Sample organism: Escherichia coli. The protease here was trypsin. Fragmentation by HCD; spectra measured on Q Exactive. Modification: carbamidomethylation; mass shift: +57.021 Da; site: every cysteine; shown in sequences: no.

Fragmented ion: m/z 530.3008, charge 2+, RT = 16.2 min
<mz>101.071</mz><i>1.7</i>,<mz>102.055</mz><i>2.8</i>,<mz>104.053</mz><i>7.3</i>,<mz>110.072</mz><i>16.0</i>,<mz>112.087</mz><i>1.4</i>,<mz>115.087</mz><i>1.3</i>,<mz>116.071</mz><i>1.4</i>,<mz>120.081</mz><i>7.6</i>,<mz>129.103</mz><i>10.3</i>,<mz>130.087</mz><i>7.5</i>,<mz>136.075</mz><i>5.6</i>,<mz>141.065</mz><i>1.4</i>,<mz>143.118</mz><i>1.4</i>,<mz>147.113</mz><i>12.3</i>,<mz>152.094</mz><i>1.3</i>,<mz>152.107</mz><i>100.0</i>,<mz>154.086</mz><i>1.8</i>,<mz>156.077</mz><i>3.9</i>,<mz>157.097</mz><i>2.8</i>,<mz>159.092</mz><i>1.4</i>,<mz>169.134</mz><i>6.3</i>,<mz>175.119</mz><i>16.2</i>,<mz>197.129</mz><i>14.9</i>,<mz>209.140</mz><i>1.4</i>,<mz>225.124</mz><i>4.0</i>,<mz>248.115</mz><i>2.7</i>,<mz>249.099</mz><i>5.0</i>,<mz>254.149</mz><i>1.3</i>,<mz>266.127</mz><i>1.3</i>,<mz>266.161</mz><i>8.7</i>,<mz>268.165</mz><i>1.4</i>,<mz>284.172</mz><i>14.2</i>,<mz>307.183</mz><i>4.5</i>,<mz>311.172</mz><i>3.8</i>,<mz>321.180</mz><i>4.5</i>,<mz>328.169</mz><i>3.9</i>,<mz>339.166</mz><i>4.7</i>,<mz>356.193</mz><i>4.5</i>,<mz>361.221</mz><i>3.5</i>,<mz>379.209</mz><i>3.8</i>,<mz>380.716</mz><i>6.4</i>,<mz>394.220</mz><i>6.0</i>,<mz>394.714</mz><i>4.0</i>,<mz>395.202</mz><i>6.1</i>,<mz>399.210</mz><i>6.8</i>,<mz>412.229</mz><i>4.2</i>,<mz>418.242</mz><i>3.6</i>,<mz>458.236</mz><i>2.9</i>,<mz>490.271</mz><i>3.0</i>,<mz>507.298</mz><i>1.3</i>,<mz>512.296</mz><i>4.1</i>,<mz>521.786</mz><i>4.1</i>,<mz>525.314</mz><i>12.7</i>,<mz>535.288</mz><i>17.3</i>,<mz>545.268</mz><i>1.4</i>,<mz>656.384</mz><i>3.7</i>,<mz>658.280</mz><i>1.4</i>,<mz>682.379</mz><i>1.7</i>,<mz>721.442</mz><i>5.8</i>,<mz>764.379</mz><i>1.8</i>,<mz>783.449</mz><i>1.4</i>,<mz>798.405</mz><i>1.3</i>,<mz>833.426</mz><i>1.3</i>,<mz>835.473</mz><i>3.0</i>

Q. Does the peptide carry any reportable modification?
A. Yes, report cyclisation to pyroglutamate on the N-terminus and crotonylation on K4.

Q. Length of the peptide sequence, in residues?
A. Number of residues: 8.

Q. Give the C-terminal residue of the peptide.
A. Lysine (K).

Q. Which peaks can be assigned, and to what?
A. 535.288 -> b4, 110.072 -> imm(H), 197.129 -> a2, 284.172 -> y2, 525.314 -> y4, 147.113 -> y1, 129.103 -> y1-18, 266.161 -> y2-18, 130.087 -> y1-17, 395.202 -> y3-17, 394.220 -> y3-18, 721.442 -> y5, 339.166 -> b3, 412.229 -> y3, 521.786 -> p-17^2, 225.124 -> b2, 311.172 -> a3, 379.209 -> int(LQH), 418.242 -> y6^2, 361.221 -> y5^2, 835.473 -> y6, 101.071 -> imm(Q)

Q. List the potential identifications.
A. [Gln->pyro-Glu]-QLNK[Crotonyl]LQHK
Estimated confidence: 99%

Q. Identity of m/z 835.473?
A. m/z: 835.473 | Ion: y6 | Description: the last 6 residues (NKLQHK), charge 1+